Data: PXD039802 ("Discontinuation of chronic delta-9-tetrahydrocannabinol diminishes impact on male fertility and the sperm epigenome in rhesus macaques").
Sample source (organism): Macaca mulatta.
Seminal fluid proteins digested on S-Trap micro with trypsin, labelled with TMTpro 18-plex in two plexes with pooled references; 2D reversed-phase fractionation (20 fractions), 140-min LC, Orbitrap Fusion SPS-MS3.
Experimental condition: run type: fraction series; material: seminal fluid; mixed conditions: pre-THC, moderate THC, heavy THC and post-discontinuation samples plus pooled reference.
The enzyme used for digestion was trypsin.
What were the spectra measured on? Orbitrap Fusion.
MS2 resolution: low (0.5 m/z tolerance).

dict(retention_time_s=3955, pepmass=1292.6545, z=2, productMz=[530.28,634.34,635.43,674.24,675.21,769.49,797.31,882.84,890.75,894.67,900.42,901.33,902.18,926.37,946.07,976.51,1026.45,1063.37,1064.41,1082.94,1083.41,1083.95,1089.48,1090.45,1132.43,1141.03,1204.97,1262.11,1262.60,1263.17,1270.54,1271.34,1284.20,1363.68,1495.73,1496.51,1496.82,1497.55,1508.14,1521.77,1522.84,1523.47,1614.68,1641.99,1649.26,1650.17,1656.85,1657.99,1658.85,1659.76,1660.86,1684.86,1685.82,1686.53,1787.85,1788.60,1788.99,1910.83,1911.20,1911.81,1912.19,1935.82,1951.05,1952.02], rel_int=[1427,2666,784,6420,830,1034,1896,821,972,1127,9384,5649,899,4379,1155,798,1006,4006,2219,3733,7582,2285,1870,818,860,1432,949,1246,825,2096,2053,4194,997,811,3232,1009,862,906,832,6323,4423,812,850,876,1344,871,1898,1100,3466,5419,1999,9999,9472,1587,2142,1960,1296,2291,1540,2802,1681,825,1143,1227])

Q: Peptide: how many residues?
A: Peptide length = 16 residues.

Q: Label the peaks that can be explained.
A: y4 at 530.28; b3 at 634.34; b3 isotope at 635.43; y6 at 674.24; y6 isotope at 675.21; a4 at 769.49; b4 at 797.31; y12 2+ at 894.67; y8 at 900.42; y8 isotope at 901.33; b5 at 926.37; y14 2+ at 1026.45; y9 at 1063.37; y9 isotope at 1064.41; y15 2+ at 1083.41; b6 at 1089.48; b6 isotope at 1090.45; b14 2+ at 1141.03; y10 at 1495.73; b7 at 1521.77; b7 isotope at 1522.84; a8 at 1656.85; y11 at 1658.85; b8 at 1684.86; b8 isotope at 1685.82; y12 at 1787.85; b10 at 1910.83; b11-NH3 or y13 at 1951.05

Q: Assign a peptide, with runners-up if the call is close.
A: (+304.21)-DITYEYK(+304.21)YPEGSPEER
P(correct): 0.99
Also possible: none

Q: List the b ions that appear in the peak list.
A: b3, b4, b5, b6, b7, b8, b10 and b14.

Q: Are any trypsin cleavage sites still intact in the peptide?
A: Count: 1. Location: after K7.

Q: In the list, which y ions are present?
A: y4, y6, y8, y9, y10, y11, y12, y14 and y15.